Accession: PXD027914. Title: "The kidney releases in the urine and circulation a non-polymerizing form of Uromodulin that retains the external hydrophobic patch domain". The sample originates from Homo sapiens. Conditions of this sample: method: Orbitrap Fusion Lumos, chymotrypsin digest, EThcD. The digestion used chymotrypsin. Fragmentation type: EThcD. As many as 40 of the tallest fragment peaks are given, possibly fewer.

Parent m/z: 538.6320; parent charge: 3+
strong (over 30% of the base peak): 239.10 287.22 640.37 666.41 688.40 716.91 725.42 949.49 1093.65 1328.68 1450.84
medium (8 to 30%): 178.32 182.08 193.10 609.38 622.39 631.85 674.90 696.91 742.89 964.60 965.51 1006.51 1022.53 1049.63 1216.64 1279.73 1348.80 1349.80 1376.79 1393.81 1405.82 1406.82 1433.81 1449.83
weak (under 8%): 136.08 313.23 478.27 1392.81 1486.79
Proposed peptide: IRQPPGKGLEWIGY (prob. 0.99)
Elemental formula: C76H116N20O19 | Calculated monoisotopic mass: 1612.8726 Da | Explained intensity: 80% | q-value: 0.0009 | Residues whose order the peaks leave open: K7-L9
Assignments:
c13++	725.42
c6	666.41
b12++	688.40
z8	949.49
c2	287.22
b13++	716.91
z12	1328.68
c11++	640.37
y2	239.10
c10	1093.65
z9	1006.51
c5	609.38
c11	1279.73
y1	182.08
c12++	696.91
c9	964.60
c13	1449.83
y11	1216.64
y8	965.51
b11++	631.85
z13++	742.89
c12 isotope	1393.81
y9	1022.53
immonium Y	136.08
c12	1392.81
b4-NH3	478.27